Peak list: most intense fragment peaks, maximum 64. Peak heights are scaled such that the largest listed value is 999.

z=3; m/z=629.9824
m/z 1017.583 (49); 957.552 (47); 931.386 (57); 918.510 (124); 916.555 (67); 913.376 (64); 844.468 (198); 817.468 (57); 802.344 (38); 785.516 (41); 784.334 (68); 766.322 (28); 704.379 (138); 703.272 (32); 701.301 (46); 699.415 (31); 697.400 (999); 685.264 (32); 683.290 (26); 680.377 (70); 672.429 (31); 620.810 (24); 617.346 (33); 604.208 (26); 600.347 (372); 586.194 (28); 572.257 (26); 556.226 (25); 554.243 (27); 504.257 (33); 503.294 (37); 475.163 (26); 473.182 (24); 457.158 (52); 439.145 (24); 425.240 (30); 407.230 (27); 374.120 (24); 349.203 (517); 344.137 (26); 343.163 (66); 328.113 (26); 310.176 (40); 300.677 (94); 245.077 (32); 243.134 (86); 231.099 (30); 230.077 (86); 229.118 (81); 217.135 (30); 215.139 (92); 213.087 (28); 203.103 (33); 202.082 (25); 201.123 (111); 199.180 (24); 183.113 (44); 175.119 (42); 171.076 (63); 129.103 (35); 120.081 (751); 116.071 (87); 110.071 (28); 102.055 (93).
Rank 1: EVVEDETELFPPNLTR
How sure: 0.99
Molecular formula: C83H130N20O30 | Matched intensity: 73% | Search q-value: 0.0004 | Neutral mass: 1886.925 Da | Residues the ladder does not order: E1-V2, V3-D5, N13-T15
Ions assigned: 697.400 is y6; 120.081 is imm(F); 349.203 is y6^2; 600.347 is y5; 844.468 is y7; 201.123 is a2; 300.677 is y5^2; 102.055 is a1; 215.139 is internal-LT; 243.134 is internal-EL; 229.118 is b2; 680.377 is y6-17; 784.334 is b7-18; 913.376 is b8-18; 931.386 is b8; 957.552 is y8; 701.301 is b6; 175.119 is y1; 310.176 is b3-18; 802.344 is b7; 503.294 is y4; 203.103 is internal-ET-28; 245.077 is internal-ED; 231.099 is internal-ET; 213.087 is internal-ET-18; 554.243 is b5-18; 572.257 is b5; 683.290 is b6-18; 374.120 is internal-EDE

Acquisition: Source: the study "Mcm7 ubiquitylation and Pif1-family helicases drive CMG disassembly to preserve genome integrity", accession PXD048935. The sample comes from Saccharomyces cerevisiae. Recorded for this sample: strain: W303 background; material: cell extract immunoprecipitate; time: mid S-phase; extract: IgG immunoprecipitation, gel lane cut into 40 slices. Proteolytic enzyme: trypsin. The spectra were recorded on Orbitrap Exploris 480.